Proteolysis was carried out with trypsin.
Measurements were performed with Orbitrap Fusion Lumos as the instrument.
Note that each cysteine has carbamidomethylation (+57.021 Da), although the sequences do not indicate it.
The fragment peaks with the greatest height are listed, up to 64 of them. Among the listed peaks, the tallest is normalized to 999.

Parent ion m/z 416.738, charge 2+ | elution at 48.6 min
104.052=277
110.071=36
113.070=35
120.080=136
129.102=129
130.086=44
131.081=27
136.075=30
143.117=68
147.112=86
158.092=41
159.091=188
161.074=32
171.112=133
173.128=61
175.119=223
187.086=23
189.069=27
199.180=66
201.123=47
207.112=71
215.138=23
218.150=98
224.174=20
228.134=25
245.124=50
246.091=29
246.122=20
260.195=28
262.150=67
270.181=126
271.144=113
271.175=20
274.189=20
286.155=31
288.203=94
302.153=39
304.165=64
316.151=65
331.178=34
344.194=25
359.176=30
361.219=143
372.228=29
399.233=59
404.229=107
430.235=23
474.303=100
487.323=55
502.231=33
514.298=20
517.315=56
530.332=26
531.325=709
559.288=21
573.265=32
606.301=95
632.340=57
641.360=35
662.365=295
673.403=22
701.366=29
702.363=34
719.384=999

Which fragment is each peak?
104.05 immonium M, 143.12 a2, 158.09 y1-NH3, 161.07 int GM-CO, 171.11 b2, 175.12 y1, 189.07 int GM, 245.12 y2-NH3, 246.09 int GMG, 262.15 y2, 270.18 int GLV, 302.15 b3, 331.18 a4, 344.19 y3-NH3, 359.18 b4, 361.22 y3, 474.30 y4, 514.30 y5-NH3, 531.33 y5, 662.37 y6, 702.36 y7-NH3, 719.38 y7

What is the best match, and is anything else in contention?
LGMGLVSR
Assignment confidence: firm, 99%

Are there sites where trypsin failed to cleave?
There are none.

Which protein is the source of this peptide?
ADP-ribosylation factor GTPase-activating protein 2 (ARFGAP2, Q8N6H7), residues 306 to 313.

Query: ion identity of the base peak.
For m/z 719.384, the assignment is y7: the last 7 residues (GMGLVSR), charge 1+.

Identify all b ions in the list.
b2, b3 and b4.